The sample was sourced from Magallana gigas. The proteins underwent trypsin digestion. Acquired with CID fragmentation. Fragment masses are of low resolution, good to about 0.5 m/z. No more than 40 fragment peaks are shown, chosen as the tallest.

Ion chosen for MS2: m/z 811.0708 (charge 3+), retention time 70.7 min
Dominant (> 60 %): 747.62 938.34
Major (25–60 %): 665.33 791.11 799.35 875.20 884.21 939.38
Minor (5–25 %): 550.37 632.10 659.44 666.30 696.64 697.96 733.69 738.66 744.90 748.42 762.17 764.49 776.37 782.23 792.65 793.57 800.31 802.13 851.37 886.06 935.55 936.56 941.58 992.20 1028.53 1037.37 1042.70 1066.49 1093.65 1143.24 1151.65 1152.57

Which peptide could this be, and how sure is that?
VLEPKDEPSATLNVSSVDC(pam)QTK
Conf.: very likely

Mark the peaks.
b(14)(2+) at 747.62; y(8) at 938.34; y(5) at 665.33; b(15)(2+) at 791.11; y(8) iso1 at 939.38; b(17)(2+) at 884.21; b(13)(2+) at 697.96; y(7) at 851.37; b(21)(2+) at 1143.24; y(6) at 764.49; b(18)(2+) at 941.58; y(5) iso1 at 666.30; b(19)(2+) at 1028.53; y(4) at 550.37; b(10) at 1066.49; y(10) at 1151.65; y(9) at 1037.37

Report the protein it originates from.
Protein-glutamine gamma-glutamyltransferase 4 (CGI_10001531, K1PKF5), residues 53 to 74.

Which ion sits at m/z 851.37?
The identity of the m/z 851.37 peak is y(7): the last 7 residues (SVDCQTK), charge 1+.

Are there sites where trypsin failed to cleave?
Total missed: 1 (after K5).